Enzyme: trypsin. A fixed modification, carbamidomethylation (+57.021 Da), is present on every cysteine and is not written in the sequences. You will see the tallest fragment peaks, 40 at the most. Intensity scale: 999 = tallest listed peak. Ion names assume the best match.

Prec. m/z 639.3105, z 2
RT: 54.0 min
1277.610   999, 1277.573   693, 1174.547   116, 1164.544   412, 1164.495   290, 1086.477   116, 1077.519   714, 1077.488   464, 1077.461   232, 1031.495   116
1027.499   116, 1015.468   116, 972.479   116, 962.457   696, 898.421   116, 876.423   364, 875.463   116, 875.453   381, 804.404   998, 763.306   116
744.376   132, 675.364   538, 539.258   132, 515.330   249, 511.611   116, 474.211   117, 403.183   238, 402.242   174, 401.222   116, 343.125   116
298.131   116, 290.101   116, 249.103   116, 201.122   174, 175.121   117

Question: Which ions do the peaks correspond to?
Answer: 175.121 = y1 +R | 402.242 = y3 +NL | 515.330 = y4 +L | 675.364 = y5 +C | 804.404 = y6 +E | 875.453 = y7 +A | 962.457 = y8 +S | 1077.488 = y9 +D | 539.258 = y9^2 | 1164.544 = y10 +S | 201.122 = b2 +LS | 403.183 = b4 +DS | 474.211 = b5 +A | 763.306 = b7 +EC | 1086.477 = b10-NH3 | 1277.610 = precursor | 290.101 = SDS internal

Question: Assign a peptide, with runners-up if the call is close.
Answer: LSDSAECLNLR
Conf.: near certain, 99%
Next best: n/a

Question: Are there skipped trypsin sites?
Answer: None were missed.

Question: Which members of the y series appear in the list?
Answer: y1, y3, y4, y5, y6, y7, y8, y9 and y10.